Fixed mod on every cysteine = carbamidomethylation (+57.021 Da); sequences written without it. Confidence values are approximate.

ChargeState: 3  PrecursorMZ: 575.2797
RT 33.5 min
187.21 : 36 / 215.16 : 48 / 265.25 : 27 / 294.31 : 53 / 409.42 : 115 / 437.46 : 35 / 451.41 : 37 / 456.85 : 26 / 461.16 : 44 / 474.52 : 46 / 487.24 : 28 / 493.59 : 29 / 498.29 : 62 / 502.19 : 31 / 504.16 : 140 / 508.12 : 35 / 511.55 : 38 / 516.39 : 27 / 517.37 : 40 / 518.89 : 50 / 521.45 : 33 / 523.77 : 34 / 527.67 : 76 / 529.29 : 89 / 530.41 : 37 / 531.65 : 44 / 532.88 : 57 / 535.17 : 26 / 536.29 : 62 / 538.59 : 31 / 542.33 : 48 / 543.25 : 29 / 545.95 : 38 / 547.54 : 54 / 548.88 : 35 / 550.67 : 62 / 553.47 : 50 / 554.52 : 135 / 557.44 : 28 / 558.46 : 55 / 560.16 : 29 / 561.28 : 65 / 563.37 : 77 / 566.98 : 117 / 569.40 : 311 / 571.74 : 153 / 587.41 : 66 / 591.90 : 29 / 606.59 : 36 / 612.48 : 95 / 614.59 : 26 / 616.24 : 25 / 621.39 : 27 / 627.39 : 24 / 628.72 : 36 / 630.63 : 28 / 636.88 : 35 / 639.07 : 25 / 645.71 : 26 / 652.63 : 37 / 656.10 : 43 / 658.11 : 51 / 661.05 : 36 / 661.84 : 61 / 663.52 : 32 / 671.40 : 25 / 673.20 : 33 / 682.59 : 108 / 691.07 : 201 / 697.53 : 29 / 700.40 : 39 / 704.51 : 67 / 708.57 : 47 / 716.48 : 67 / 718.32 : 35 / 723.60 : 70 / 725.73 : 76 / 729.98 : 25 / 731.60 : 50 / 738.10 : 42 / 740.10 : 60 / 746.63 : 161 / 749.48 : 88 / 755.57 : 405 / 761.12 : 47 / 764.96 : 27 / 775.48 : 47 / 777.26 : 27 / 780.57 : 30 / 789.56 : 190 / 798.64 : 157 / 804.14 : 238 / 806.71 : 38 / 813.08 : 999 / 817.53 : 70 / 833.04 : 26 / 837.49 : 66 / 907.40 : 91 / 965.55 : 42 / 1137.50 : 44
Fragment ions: 516.39 y4, 587.41 y5 +A, 716.48 y6 +E, 817.53 y7 +T, 409.42 y7 2+, 691.07 y11 2+, 755.57 y12 2+ +E, 504.16 y12 3+, 813.08 y13 2+ +D, 215.16 b2 +VD, 907.40 b7, 1137.50 b9 +TE, 789.56 b13 2+, 746.63 y12-H2O 2+, 804.14 y13-H2O 2+, 187.21 a2
ID: VDEERYDTEARVNK, 99%
Monoisotopic mass: 1722.8173 Da; Error: -0.0 ppm; Explained intensity: 40%; Backbone bonds with an ion: 8 of 13; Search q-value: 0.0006; Protein match: Troponin I, cardiac muscle (TNNI3, A0ABM5EI20); Protein positions: 141-154; Species: Pogona vitticeps; Observed mass: 1722.817 Da

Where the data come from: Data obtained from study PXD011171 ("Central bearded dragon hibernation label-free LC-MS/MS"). Sample species: Pogona vitticeps. Protein digestion was performed with trypsin. MS instrument: Orbitrap Fusion Lumos. Fragments were measured at unit resolution, so match them within 0.5 m/z.